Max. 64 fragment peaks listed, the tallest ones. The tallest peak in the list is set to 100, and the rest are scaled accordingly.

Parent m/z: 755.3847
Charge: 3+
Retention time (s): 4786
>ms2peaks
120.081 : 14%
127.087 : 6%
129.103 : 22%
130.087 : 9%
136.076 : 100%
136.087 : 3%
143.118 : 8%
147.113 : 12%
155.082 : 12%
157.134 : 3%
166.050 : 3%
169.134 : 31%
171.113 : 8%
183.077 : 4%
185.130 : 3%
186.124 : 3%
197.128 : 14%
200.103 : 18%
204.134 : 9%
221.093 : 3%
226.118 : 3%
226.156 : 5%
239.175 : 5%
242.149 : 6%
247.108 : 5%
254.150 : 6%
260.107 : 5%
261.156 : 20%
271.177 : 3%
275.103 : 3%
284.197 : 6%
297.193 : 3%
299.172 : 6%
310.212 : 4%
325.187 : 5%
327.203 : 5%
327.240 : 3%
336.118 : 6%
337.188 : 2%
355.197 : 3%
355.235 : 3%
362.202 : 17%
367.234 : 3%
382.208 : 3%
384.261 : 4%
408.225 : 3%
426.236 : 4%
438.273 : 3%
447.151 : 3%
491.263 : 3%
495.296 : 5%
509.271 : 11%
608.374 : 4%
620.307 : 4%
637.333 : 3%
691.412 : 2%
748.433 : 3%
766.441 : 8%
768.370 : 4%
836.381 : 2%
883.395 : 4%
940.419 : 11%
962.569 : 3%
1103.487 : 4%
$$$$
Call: IGIAGPVTGPVAQYGDMQFTGGK
Match probability: 99%
Monoisotopic mass: 2263.1307 Da; Mass error: +0.7 ppm; Explained intensity: 85%; Backbone bonds with an ion: 16 of 22; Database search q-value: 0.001; Neutral mass: 2263.132 Da; Residues whose order the peaks leave open: I1-G2, G5-V7, T8-G9, P10-V11, A12-Q13
Annotated peaks:
m/z 147.113: y1
m/z 204.134: y2
m/z 261.156: y3
m/z 362.202: y4
m/z 509.271: y5
m/z 637.333: y6
m/z 768.370: y7
m/z 883.395: y8
m/z 940.419: y9
m/z 1103.487: y10
m/z 171.113: b2
m/z 284.197: b3
m/z 355.235: b4
m/z 608.374: b7
m/z 766.441: b9
m/z 962.569: b11
m/z 129.103: y1-H2O
m/z 130.087: y1-NH3
m/z 186.124: y2-H2O
m/z 491.263: y5-H2O
m/z 620.307: y6-NH3
m/z 691.412: b8-H2O
m/z 748.433: b9-H2O
m/z 143.118: a2
m/z 327.240: a4
m/z 127.087: internal GP-CO
m/z 155.082: internal GP
m/z 157.134: internal IA-CO
m/z 169.134: internal PV-CO
m/z 185.130: internal IA
m/z 197.128: internal PV
m/z 200.103: internal AQ
m/z 221.093: internal YG
m/z 226.118: internal AGP
m/z 242.149: internal GIA
m/z 254.150: internal GPV
m/z 260.107: internal MQ
m/z 299.172: internal VAQ
m/z 325.187: internal AGPV
m/z 336.118: internal YGD
m/z 355.197: internal GPVT
m/z 120.081: imm F
m/z 136.076: imm Y

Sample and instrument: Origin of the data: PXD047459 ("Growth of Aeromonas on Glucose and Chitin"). The study's record names Aeromonas bestiarum and Aeromonas rivuli. The enzyme used for digestion was trypsin. Fragmentation: HCD; instrument: Q Exactive HF.